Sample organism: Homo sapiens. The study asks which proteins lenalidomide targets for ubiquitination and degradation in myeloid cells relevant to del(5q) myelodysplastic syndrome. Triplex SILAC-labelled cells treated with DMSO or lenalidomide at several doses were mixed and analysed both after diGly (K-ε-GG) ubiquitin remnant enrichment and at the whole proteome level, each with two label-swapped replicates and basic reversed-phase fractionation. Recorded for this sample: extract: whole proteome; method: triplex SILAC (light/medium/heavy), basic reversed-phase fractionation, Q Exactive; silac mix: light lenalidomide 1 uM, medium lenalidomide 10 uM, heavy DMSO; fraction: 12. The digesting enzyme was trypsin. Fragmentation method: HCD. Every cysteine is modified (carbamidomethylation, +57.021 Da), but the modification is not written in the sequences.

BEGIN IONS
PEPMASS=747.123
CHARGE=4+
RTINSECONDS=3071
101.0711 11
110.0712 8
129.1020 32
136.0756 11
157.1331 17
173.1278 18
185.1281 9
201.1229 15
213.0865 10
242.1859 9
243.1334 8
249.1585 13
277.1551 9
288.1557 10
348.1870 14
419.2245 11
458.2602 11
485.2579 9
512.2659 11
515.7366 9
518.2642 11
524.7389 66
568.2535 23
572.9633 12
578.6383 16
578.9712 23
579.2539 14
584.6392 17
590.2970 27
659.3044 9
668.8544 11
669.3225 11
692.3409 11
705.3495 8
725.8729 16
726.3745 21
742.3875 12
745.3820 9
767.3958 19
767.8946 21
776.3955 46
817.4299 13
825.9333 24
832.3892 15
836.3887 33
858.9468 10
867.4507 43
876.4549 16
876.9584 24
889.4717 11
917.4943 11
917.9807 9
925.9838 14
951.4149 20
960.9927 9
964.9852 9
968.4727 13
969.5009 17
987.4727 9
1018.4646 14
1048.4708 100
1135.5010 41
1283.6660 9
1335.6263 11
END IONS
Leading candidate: LKTN[Deamidated]HIGHTGYLNTVTVSPDGSLCASGGK, confident
Monoisotopic mass: 2984.4662 Da
Share of listed intensity explained: 72%
Bond coverage: 15 of 28
Protein: Small ribosomal subunit protein RACK1 (RACK1, P63244)
Location: 184-212
Protein's organism: Homo sapiens
Measured neutral mass: 2984.463 Da
Annotated peaks: 348.1870 y4; 419.2245 y5; 579.2539 y6; 692.3409 y7; 836.3887 y9; 951.4149 y10; 1048.4708 y11; 524.7389 y11(2+); 1135.5010 y12; 568.2535 y12(2+); 1335.6263 y14; 242.1859 b2; 458.2602 b4; 668.8544 b12(2+); 725.8729 b13(2+); 776.3955 b14(2+); 825.9333 b15(2+); 876.4549 b16(2+); 584.6392 b16(3+); 925.9838 b17(2+); 969.5009 b18(2+); 129.1020 y1-H2O; 515.7366 y11-H2O(2+); 659.3044 y14-H2O(2+); 767.3958 b14-H2O(2+); 867.4507 b16-H2O(2+); 960.9927 b18-NH3(2+); 173.1278 internal TV-CO; 201.1229 internal TV; 213.0865 internal PD; 249.1585 internal YL-CO; 277.1551 internal YL; 288.1557 internal TVS; 110.0712 imm H; 136.0756 imm Y; 726.3745 b13(2+)+i; 767.8946 b14-H2O(2+)+i; 876.9584 b16(2+)+i